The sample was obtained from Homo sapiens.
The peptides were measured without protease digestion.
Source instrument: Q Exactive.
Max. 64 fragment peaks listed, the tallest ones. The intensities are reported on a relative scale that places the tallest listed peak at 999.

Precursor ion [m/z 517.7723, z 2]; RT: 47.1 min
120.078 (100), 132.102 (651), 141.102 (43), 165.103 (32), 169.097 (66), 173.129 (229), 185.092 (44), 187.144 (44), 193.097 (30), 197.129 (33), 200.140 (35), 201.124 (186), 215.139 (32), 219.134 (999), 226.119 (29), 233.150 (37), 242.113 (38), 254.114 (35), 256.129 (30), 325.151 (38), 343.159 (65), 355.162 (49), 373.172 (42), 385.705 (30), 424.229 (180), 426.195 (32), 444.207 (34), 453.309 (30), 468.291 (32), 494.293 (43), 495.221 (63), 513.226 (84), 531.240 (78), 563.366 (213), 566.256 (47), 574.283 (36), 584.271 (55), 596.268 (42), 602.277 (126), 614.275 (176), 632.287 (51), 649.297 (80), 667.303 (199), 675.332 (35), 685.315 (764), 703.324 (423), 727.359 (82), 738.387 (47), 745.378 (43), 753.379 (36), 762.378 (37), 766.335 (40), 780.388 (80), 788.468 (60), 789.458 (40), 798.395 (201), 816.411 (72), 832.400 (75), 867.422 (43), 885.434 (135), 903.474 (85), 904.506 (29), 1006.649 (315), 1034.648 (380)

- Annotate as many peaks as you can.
  132.102 [y1], 141.102 [a2], 169.097 [b2], 185.092 [internal PS], 187.144 [internal TI-CO], 197.129 [internal TI-H2O], 201.124 [y2-H2O], 215.139 [internal TI], 219.134 [y2], 256.129 [b3], 325.151 [b4-H2O], 343.159 [b4], 373.172 [internal PSST], 426.195 [b5-H2O], 444.207 [b5], 513.226 [b6-H2O], 531.240 [b6], 574.283 [a7], 584.271 [b7-H2O], 602.277 [b7], 675.332 [a8], 685.315 [b8-H2O], 703.324 [b8], 798.395 [b9-H2O], 816.411 [b9], 885.434 [b10-H2O]

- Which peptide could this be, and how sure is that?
  * APSSTSATISL: 99%